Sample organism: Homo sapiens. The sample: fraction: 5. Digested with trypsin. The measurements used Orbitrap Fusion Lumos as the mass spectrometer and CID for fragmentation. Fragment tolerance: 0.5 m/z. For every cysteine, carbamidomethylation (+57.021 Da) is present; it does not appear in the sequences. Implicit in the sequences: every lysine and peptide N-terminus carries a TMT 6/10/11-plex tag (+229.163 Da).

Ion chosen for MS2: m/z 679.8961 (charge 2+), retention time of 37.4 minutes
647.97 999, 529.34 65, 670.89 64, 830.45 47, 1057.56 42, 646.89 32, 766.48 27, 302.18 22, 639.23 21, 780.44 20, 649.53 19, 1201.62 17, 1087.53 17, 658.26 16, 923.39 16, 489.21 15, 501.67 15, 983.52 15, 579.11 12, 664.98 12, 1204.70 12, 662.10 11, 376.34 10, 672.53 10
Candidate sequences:
  IADM[Oxidation]GHLK, 90%
Modifications: oxidation on M4 | Chemical formula: C54[13C]8H105N13[15N]2O16S | Cleavages seen: 2 of 7 | Source protein: Proliferating cell nuclear antigen (PCNA, P12004) | Order taken from the database: I1-D3, M4-L7
Fragment matches:
- 830.45: y5
- 529.34: b3
- 983.52: b7
- 670.89: p-H2O 2+